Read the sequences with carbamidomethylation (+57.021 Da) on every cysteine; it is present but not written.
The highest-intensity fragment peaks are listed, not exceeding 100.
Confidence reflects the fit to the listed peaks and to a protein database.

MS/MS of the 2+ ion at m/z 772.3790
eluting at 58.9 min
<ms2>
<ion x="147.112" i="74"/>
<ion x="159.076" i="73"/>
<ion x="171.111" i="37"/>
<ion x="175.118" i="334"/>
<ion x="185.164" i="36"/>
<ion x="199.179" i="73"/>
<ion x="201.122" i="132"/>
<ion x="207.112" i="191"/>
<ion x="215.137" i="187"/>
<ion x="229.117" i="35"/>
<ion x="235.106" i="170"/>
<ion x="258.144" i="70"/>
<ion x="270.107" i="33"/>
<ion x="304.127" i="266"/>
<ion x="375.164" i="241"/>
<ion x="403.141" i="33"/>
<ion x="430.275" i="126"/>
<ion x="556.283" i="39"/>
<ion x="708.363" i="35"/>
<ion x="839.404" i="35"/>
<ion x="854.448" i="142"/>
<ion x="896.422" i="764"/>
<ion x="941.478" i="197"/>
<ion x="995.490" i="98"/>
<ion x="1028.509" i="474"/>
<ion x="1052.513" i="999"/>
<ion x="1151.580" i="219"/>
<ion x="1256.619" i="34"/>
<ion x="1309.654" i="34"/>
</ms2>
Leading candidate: AYSAVGVGMYDALAR
Estimated probability: 0.99
Calculated mass: 1542.7501 Da
Mass error: -4.3 ppm
Share of listed intensity explained: 71%
Cleavages seen: 9 of 14
Order not shown by the fragments: A1-Y2, S3-A4, Y10-D11, A12-A14
Interpreted peaks:
* 175.118 = y(1)
* 430.275 = y(4)
* 708.363 = y(6)
* 839.404 = y(7)
* 896.422 = y(8)
* 995.490 = y(9)
* 1052.513 = y(10)
* 1151.580 = y(11)
* 1309.654 = y(13)
* 235.106 = b(2)
* 304.127 = b(3)-H2O
* 375.164 = b(4)-H2O
* 207.112 = a(2)
* 159.076 = internal SA
* 171.111 = internal AV
* 258.144 = internal SAV

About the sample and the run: Dental calculus demineralised and proteins extracted by SP3 modified for calculus, trypsin digestion; nanoLC on C18 HSS T3 column, Q Exactive or Q Exactive HF, data-dependent top-12 HCD. The sample: organism: Homo sapiens; material: dental calculus (archaeological); extract: SP3 protein extraction, trypsin digest. Digest: trypsin.